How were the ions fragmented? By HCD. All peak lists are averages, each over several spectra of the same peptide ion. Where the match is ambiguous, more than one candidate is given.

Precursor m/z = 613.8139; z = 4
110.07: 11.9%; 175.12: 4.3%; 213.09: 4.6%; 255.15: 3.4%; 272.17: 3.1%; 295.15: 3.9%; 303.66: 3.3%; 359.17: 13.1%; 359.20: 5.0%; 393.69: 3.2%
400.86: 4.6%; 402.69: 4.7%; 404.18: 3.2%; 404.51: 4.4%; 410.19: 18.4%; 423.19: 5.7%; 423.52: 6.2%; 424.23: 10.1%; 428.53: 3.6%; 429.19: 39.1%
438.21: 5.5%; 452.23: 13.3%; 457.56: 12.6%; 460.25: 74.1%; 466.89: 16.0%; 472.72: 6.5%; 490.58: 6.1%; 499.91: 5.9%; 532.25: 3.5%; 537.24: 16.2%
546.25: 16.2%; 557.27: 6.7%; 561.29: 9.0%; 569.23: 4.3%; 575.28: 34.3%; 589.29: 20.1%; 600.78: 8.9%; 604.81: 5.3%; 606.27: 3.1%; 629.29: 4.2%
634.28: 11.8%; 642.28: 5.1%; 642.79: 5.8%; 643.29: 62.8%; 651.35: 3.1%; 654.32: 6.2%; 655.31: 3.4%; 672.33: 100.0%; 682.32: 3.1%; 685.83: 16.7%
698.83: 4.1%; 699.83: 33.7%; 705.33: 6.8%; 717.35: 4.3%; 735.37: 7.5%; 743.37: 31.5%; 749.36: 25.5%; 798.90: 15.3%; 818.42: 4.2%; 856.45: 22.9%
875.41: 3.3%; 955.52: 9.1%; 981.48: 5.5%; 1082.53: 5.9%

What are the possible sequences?
[+144.1021]-SGYHQSASEHGLVVIAPDTSPR
Confidence in the match: almost certain, 99%

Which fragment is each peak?
672.33 y6; 460.25 y4; 643.29 b11 2+; 429.19 b11 3+; 575.28 y5; 699.83 b12 2+; 743.37 y7; 749.36 b13 2+; 856.45 y8; 589.29 b4; 410.19 b10 3+; 546.25 b9 2+; 537.24 b9-H2O 2+; 466.89 b12 3+; 798.90 b14 2+; 452.23 b3; 359.17 b5 2+; 110.07 Imm-H; 634.28 b11-H2O 2+; 424.23 a3; 955.52 y9; 561.29 a4; 557.27 y5-H2O; 472.72 b8-H2O 2+; 654.32 y6-H2O; 499.91 b13 3+; 438.21 b7 2+; 359.20 y3; 402.69 b6 2+; 213.09 internal PD; 717.35 b5; 175.12 y1; 295.15 b4 2+; 255.15 y2-NH3; 655.31 y6-H2O isotope; 875.41 b7; 393.69 b6-H2O 2+; 606.27 b10-NH3 2+; 272.17 y2

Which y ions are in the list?
y1, y2, y3, y4, y5, y6, y7, y8 and y9.

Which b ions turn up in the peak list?
b3, b4, b5, b6, b7, b9, b10, b11, b12, b13 and b14.